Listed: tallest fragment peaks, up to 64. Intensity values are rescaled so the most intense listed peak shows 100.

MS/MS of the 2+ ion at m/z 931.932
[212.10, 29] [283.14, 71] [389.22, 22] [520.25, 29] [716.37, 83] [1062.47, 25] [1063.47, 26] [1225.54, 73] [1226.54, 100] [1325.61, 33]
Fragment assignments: {"389.22": "y4+", "520.25": "y5+", "716.37": "y7+", "1062.47": "y10+", "1225.54": "y11+", "1226.54": "b12-H2O+", "1325.61": "b13-H2O+", "212.10": "int NP", "283.14": "int ANP", "1063.47": "y10+ iso1"}
ID: AANPNAVYAC(+57.02)DPVMGNAK
ID confidence: 0.90
Alternatives: n/a
Monoisotopic mass: 1861.8451 Da | From protein: pyridoxal kinase (pdxY, A0AAJ6ARE8) | Protein positions: 100-117

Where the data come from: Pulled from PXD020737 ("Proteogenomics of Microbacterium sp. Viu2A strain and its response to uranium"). Organism: Microbacterium sp. Recorded for this sample: strain: Viu2A. Digestion: trypsin. Instrument of acquisition: Q Exactive HF.